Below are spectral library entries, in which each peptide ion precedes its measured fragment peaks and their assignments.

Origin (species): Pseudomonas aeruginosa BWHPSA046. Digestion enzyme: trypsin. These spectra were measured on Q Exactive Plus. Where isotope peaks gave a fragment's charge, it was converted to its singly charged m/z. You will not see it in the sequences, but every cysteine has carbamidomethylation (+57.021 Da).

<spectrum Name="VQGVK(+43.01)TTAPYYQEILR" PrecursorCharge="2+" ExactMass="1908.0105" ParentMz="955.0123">
<mass_to_charge>136.076 157.943 175.119 211.108 228.135 271.174 285.155 328.198 344.834 356.187 356.230 374.738 384.225 438.531 439.230 658.397 793.422 824.930 905.460 916.002 1081.569 1152.602 1253.657 1255.650 1354.705 1356.688 1482.792 1508.765 1525.809 1526.791 1600.709 1638.862 1665.884 1681.900 1866.015</mass_to_charge>
<height>2 2 3 3 14 2 20 3 2 1 9 2 5 2 2 2 4 2 2 3 100 27 27 5 51 5 10 7 9 7 2 4 2 2 25</height>
<assignment>"immonium Y" "" "y1" "b2-17" "b2" "y2-17" "b3" "int. GVK(+43.01)" "" "" "a4" "" "b4" "" "" "y5" "" "" "" "" "y8" "y9" "y10" "" "y11" "" "" "b13" "y12" "" "" "" "" "y14" ""</assignment>
</spectrum>
Confidence in the match: 90%